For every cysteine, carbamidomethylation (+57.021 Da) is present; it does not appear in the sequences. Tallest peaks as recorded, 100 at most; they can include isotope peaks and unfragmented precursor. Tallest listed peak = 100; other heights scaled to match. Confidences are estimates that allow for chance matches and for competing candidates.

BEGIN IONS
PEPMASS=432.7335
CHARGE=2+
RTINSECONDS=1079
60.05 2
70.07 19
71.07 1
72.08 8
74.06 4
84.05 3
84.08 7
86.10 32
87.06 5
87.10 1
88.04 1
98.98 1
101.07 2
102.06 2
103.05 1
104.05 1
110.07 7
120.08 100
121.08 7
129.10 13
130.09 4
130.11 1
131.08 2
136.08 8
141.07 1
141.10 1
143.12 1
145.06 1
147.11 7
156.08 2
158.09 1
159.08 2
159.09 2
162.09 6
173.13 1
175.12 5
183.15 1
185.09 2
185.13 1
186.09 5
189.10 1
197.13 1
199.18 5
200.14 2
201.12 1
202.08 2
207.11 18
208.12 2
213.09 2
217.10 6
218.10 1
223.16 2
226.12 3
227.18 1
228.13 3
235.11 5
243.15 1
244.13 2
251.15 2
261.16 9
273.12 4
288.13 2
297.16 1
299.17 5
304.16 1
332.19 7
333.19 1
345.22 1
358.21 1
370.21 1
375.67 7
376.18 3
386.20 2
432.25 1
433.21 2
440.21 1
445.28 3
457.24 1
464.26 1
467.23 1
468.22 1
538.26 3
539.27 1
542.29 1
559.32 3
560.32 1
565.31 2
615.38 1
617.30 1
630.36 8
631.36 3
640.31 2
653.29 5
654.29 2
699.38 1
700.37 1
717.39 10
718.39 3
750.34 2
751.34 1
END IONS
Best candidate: FSANLANK
Chance of being right: 99%
PTMs: none; Chemical formula: C38H61N11O12; Calculated mass: 863.4501 Da; Intensity explained: 67%; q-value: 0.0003; Observed mass: 863.452 Da
Annotated peaks: 147.11 = y1 | 261.16 = y2 | 332.19 = y3 | 445.28 = y4 | 559.32 = y5 | 630.36 = y6 | 717.39 = y7 | 235.11 = b2 | 129.10 = y1-18 | 130.09 = y1-17 | 243.15 = y2-18 | 244.13 = y2-17 | 542.29 = y5-17 | 699.38 = y7-18 | 217.10 = b2-18 | 288.13 = b3-18 | 207.11 = a2 | 131.08 = SA-28 internal | 141.07 = SA-18 internal | 158.09 = AN-28 internal | 159.08 = SA internal | 185.13 = LA internal | 186.09 = AN internal | 200.14 = NL-28 internal | 228.13 = NL internal | 273.12 = SAN internal | 299.17 = ANL internal | 370.21 = ANLA internal | 386.20 = SANL internal | 60.05 = imm(S) | 84.08 = imm(K-17) | 86.10 = imm(L/I) | 87.06 = imm(N) | 120.08 = imm(F) | 87.10 = imm(L/I) 13C | 121.08 = imm(F) 13C | 130.11 = y1-18 13C | 208.12 = a2 13C | 218.10 = b2-18 13C | 333.19 = y3 13C | 560.32 = y5 13C | 631.36 = y6 13C | 718.39 = y7 13C

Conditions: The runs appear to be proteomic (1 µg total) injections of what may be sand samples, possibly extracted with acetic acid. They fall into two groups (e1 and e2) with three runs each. For digestion, trypsin was used. Precursors were fragmented using HCD.